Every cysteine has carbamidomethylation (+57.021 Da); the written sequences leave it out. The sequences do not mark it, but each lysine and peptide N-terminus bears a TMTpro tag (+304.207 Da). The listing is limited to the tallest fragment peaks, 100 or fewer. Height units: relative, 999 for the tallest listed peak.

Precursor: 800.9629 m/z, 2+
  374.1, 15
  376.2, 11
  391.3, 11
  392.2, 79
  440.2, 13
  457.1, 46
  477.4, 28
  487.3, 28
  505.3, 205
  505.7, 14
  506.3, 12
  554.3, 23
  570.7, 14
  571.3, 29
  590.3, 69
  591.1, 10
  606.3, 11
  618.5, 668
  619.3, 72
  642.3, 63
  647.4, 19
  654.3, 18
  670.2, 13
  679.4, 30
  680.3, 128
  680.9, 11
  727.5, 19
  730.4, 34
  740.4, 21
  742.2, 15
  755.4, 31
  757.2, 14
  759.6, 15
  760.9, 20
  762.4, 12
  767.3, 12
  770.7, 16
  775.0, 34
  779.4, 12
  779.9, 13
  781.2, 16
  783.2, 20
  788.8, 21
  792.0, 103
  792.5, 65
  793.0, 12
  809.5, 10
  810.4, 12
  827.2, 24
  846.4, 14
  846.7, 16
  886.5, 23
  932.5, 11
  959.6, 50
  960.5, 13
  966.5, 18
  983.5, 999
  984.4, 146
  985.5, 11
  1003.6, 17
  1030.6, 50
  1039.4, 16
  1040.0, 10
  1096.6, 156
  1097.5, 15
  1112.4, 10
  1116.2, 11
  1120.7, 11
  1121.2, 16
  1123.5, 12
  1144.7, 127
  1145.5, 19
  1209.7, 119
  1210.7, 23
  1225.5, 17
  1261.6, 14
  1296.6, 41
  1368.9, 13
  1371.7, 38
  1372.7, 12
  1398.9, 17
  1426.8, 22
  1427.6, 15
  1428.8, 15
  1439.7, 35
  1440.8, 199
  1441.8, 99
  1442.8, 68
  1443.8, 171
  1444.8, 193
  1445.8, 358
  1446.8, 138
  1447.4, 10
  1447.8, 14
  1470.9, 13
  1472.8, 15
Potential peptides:
1) SLIPMIANPANR (very high, 99%)
Modified residues: only the fixed ones; Elemental formula: C64[13C]7H122N18[15N]2O19S; From protein: AB hydrolase-1 domain-containing protein (KY5_7690c, A0A291QMC4); Location: 137-148; Precursor neutral mass: 1599.911 Da
Interpreted peaks: 392.2 -> b1, 457.1 -> y4, 477.4 -> a2, 487.3 -> b2-H2O, 505.3 -> b2, 554.3 -> y5-NH3, 571.3 -> y5, 590.3 -> a3, 618.5 -> b3, 619.3 -> b3 M+1, 642.3 -> y6, 755.4 -> y7, 792.0 -> p-H2O(2+), 886.5 -> y8, 959.6 -> b6, 960.5 -> b6 M+1, 983.5 -> y9, 984.4 -> y9 M+1, 1030.6 -> b7, 1096.6 -> y10, 1097.5 -> y10 M+1, 1144.7 -> b8, 1145.5 -> b8 M+1, 1209.7 -> y11, 1210.7 -> y11 M+1, 1426.8 -> b11, 1427.6 -> b11 M+1

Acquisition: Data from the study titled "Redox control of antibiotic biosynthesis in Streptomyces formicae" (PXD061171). Source organism: Streptomyces formicae. Sample details: material: whole-cell biomass; medium: SFM agar; time: 5 days growth. Protease used: trypsin. The fragmentation method was CID, and the measurements were made on Orbitrap Eclipse. Expect fragment mass errors of up to 0.5 m/z.